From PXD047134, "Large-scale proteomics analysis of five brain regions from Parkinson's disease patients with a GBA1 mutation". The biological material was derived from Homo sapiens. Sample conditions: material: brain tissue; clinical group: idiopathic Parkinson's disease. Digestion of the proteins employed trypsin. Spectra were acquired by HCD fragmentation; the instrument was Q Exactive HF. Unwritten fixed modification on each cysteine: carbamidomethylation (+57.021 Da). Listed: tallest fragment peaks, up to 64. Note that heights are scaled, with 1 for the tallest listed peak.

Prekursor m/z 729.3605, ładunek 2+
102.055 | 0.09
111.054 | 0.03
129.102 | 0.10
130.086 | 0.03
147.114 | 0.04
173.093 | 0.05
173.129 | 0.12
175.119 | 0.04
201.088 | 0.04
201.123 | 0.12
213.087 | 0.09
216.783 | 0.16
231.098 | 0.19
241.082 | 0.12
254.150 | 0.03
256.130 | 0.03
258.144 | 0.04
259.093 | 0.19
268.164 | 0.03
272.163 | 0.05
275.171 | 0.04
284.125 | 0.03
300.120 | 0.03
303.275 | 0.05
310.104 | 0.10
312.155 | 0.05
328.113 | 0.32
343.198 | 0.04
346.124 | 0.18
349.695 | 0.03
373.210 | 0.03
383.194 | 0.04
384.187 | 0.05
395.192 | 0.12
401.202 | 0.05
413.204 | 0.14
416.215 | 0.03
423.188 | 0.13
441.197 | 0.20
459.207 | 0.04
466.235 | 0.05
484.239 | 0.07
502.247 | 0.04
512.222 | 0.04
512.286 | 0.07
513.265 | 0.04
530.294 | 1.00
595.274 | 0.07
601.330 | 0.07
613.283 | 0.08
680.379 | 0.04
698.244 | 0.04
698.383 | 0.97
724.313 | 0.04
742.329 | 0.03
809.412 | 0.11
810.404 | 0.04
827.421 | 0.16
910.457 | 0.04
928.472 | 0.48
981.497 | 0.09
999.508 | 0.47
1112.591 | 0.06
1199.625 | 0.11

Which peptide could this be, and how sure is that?
EESLATEPAPGTQK (0.99)

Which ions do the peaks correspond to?
y1+: 147.114
y2+: 275.171
y5+: 530.294
y6+: 601.330
y7+: 698.383
y7++: 349.695
y8+: 827.421
y9+: 928.472
y10+: 999.508
y11+: 1112.591
y12+: 1199.625
b2+: 259.093
b3+: 346.124
b4+: 459.207
y1-H2O+: 129.102
y1-NH3+: 130.086
y2-NH3+: 258.144
y4-NH3+: 416.215
y5-H2O+: 512.286
y5-NH3+: 513.265
y8-H2O+: 809.412
y8-NH3+: 810.404
y9-H2O+: 910.457
y10-H2O+: 981.497
b2-H2O+: 241.082
b3-H2O+: 328.113
b4-H2O+: 441.197
b6-H2O+: 613.283
b7-H2O+: 742.329
a1+: 102.055
a2+: 231.098
internal-AT: 173.093
internal-SL-CO: 173.129
internal-SL: 201.123
internal-PGT: 256.130
internal-SLAT: 373.210
internal-PGTQ: 384.187
internal-EPAP: 395.192
internal-ESLA: 401.202

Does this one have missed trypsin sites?
There are none.

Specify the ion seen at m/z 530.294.
For m/z 530.294, the assignment is y5+: the last 5 residues (PGTQK), charge 1+.

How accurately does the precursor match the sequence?
The m/z should be 729.3596 in theory, so the error is +1.3 ppm.